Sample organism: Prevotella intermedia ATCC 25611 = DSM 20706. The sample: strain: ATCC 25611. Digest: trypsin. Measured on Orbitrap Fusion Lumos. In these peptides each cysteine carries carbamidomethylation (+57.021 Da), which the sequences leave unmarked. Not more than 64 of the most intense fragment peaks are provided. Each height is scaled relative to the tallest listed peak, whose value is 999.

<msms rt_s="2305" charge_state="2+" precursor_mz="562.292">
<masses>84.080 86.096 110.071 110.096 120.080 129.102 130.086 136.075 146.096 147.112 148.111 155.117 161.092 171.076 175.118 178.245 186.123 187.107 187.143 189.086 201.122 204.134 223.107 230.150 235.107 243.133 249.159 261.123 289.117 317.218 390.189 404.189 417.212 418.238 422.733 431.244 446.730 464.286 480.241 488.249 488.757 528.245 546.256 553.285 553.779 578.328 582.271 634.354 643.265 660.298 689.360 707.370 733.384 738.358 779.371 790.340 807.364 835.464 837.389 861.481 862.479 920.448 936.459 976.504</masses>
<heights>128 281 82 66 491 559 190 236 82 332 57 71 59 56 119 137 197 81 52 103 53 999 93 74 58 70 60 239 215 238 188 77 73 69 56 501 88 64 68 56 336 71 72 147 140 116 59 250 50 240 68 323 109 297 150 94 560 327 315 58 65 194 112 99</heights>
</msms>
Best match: no reliable match